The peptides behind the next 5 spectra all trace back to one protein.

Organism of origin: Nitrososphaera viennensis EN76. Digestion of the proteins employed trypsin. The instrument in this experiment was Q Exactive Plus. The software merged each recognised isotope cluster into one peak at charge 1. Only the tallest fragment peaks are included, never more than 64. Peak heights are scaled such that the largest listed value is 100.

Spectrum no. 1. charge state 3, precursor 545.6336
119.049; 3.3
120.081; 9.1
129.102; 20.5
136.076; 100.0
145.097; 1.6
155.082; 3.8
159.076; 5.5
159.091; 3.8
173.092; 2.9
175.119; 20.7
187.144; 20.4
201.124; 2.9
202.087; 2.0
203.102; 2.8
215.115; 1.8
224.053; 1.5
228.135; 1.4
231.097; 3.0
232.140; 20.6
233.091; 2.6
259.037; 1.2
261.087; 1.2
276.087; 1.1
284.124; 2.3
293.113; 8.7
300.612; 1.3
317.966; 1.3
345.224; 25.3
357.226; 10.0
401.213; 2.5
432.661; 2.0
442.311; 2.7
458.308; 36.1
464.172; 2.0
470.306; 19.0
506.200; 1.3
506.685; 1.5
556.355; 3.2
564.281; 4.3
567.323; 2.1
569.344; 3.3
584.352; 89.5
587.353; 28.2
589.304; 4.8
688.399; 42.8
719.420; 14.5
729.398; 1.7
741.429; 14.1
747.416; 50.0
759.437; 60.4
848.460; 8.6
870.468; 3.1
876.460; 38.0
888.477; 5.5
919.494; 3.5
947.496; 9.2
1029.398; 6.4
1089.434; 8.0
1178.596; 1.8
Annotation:
175.119	y(1) +R
232.140	y(2) +G
345.224	y(3) +I
458.308	y(4) +L
587.353	y(5) +E
688.399	y(6) +T
759.437	y(7) +A
888.477	y(8) +E
357.226	b(3) +RIS
470.306	b(4) +L
584.352	b(5) +N
747.416	b(6) +Y
876.460	b(7) +E
947.496	b(8) +A
589.304	b(10)^2+ +TE
215.115	y(2)-NH3
569.344	y(5)-H2O
741.429	y(7)-H2O
870.468	y(8)-H2O
567.323	b(5)-NH3
729.398	b(6)-H2O
442.311	a(4)
556.355	a(5)
719.420	a(6)
848.460	a(7)
919.494	a(8)
145.097	internal AT-CO
155.082	internal AT-H2O
173.092	internal AT
201.124	internal IS
203.102	internal TE-CO
228.135	internal LN
231.097	internal TE
293.113	internal YE
136.076	imm Y
What it could be:
* RISLNYEATELIGR (confident)

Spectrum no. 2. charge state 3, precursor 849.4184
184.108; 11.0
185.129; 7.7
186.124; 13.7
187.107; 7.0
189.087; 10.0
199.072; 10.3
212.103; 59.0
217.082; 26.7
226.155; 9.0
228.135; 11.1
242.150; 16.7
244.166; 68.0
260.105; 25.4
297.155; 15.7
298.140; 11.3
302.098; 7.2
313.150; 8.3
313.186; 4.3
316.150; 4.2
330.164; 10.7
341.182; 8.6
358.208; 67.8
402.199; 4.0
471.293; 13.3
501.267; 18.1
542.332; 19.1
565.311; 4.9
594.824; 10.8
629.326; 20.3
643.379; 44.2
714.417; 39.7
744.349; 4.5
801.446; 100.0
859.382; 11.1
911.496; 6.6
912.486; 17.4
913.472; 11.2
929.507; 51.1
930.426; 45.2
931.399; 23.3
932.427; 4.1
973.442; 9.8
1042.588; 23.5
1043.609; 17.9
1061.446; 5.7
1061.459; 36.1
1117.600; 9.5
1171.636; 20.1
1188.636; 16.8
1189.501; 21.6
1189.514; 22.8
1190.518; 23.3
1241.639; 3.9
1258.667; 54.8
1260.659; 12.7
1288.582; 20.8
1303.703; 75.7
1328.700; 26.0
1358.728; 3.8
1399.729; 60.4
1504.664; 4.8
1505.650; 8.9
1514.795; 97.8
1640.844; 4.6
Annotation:
244.166	y(2) +PK
358.208	y(3) +N
471.293	y(4) +L
542.332	y(5) +A
643.379	y(6) +T
714.417	y(7) +A
801.446	y(8) +S
929.507	y(9) +Q
1042.588	y(10) +I
1171.636	y(11) +E
1258.667	y(12) +S
217.082	b(2) +DT
402.199	b(4) +GK
501.267	b(5) +V
629.326	b(6) +Q
744.349	b(7) +D
859.382	b(8) +D
930.426	b(9) +A
1061.459	b(10) +M
1189.514	b(11) +Q
1288.582	b(12) +V
1504.664	b(14) +SE
226.155	y(2)-H2O
341.182	y(3)-NH3
313.186	y(6)-H2O^2+
911.496	y(9)-H2O
912.486	y(9)-NH3
1241.639	y(12)-NH3
199.072	b(2)-H2O
189.087	a(2)
184.108	internal NP-CO
185.129	internal AL
186.124	internal GK
187.107	internal VS
212.103	internal NP
228.135	internal VQ
242.150	internal IQ
260.105	internal MQ
298.140	internal VSE-H2O
302.098	internal DDA
316.150	internal VSE
330.164	internal SEI
1190.518	b(11) 13C
What it could be:
* DTGKVQDDAMQVSEIQSATALNPK (confident)

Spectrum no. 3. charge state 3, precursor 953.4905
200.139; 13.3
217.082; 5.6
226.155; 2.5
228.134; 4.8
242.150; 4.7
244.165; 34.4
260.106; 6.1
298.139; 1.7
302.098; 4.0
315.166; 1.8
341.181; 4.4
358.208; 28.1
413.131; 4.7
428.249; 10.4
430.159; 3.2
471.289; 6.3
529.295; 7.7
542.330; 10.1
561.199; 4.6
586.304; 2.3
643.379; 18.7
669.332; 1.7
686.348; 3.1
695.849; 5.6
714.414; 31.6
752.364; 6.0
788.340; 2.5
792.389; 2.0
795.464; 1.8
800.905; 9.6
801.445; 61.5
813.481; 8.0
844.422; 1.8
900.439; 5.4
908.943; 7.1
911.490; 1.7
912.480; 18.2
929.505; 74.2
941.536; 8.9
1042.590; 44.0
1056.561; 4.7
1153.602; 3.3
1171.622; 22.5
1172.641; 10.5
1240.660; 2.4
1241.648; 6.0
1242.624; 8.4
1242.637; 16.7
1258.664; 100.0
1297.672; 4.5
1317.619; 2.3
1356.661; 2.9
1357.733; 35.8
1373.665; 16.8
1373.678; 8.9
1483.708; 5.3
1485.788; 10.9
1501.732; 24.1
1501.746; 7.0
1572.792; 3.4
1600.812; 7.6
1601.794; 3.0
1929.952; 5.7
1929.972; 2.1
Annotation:
244.165	y(2) +PK
358.208	y(3) +N
471.289	y(4) +L
542.330	y(5) +A
643.379	y(6) +T
801.445	y(8) +SA
929.505	y(9) +Q
1042.590	y(10) +I
1171.622	y(11) +E
1258.664	y(12) +S
1357.733	y(13) +V
1485.788	y(14) +Q
428.249	b(4)
529.295	b(5) +T
714.414	b(7) +GK
813.481	b(8) +V
941.536	b(9) +Q
1056.561	b(10) +D
586.304	b(11)^2+ +D
1242.637	b(12) +A
1373.678	b(13) +M
1501.732	b(14) +Q
1600.812	b(15) +V
800.905	b(15)^2+
844.422	b(16)^2+ +S
908.943	b(17)^2+ +E
1929.952	b(18) +I
1356.661	b(26)^2+
226.155	y(2)-H2O
341.181	y(3)-NH3
911.490	y(9)-H2O
912.480	y(9)-NH3
1240.660	y(12)-H2O
1241.648	y(12)-NH3
795.464	b(8)-H2O
1153.602	b(11)-H2O
1483.708	b(14)-H2O
792.389	b(15)-NH3^2+
900.439	b(17)-NH3^2+
1242.624	b(24)-NH3^2+
200.139	internal AK
217.082	internal DT
228.134	internal VQ
242.150	internal IQ
260.106	internal MQ
302.098	internal DDA
315.166	internal AKD
430.159	internal QDDA
What it could be:
* IAKDTGKVQDDAMQVSEIQSATALNPK (confident)

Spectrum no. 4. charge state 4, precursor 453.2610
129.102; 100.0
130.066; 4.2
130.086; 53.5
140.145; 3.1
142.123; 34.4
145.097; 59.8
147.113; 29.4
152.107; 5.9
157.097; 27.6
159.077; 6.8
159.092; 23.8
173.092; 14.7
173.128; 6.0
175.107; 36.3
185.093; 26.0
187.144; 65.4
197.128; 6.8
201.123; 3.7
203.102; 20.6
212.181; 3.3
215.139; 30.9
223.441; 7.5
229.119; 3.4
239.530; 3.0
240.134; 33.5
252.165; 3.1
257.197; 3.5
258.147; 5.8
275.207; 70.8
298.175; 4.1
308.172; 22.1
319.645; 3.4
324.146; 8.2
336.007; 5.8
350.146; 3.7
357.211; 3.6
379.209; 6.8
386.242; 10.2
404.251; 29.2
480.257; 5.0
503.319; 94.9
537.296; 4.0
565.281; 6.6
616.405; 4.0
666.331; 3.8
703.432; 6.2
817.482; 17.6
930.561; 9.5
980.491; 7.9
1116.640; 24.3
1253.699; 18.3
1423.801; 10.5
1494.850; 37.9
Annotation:
147.113	y(1) +K
275.207	y(2) +K
404.251	y(3) +E
503.319	y(4) +V
252.165	y(4)^2+
616.405	y(5) +I
703.432	y(6) +S
817.482	y(7) +N
930.561	y(8) +L
1116.640	y(9) +W
1253.699	y(10) +H
1423.801	y(12) +GI
1494.850	y(13) +A
215.139	b(2) +IT
129.102	y(1)-H2O
130.086	y(1)-NH3
257.197	y(2)-H2O
386.242	y(3)-H2O
197.128	b(2)-H2O
298.175	b(3)-H2O
187.144	a(2)
145.097	internal TA-CO
173.092	internal TA
173.128	internal SI-CO
175.107	internal TT-CO
185.093	internal TT-H2O
201.123	internal SI
203.102	internal TT
229.119	internal VE
240.134	internal EK-H2O
258.147	internal EK
308.172	internal GIH
324.146	internal HW
357.211	internal VEK
379.209	internal AGIH
159.092	imm W
What it could be:
* ITTAGIHWLNSIVEKK (confident)

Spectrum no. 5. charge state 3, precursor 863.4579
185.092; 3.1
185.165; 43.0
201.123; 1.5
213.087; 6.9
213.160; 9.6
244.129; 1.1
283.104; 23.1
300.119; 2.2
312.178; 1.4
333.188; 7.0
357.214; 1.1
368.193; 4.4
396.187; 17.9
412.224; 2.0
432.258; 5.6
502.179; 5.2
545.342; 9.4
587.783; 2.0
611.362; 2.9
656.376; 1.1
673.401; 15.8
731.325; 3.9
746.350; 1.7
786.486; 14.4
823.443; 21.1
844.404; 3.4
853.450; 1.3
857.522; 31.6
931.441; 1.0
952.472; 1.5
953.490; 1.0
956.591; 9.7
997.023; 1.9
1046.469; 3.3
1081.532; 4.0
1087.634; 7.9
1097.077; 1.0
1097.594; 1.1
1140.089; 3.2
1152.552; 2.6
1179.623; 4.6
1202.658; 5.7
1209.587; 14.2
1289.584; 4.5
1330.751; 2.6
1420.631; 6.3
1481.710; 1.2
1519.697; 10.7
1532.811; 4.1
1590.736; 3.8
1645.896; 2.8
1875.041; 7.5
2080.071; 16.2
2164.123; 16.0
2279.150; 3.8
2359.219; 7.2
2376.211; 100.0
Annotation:
333.188	y(3) +SAR
432.258	y(4) +V
545.342	y(5) +L
673.401	y(6) +Q
786.486	y(7) +L
857.522	y(8) +A
956.591	y(9) +V
1087.634	y(10) +M
1202.658	y(11) +D
1330.751	y(12) +K
1532.811	y(14) +SD
1645.896	y(15) +L
1875.041	y(17) +TK
2164.123	y(20) +SSD
2279.150	y(21) +D
1140.089	y(21)^2+
2376.211	y(22) +P
213.160	b(2) +VI
656.376	y(6)-NH3
185.165	a(2)
185.092	internal PD-CO
201.123	internal LS
213.087	internal PD
244.129	internal DK
300.119	internal PDS
502.179	internal PDSSD
What it could be:
* VIPDSSDTKLSDKDMVALQLVSAR (confident)

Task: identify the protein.
Uncharacterized protein (NVIE_013300, A0A060HQW8).

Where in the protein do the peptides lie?
RISLNYEATELIGR (47-60), VIPDSSDTKLSDKDMVALQLVSAR (74-97), IAKDTGKVQDDAMQVSEIQSATALNPK (98-124), DTGKVQDDAMQVSEIQSATALNPK (101-124), ITTAGIHWLNSIVEKK (151-166).

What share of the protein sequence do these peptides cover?
Residues covered: 81; residues in the protein: 170; coverage: 48%.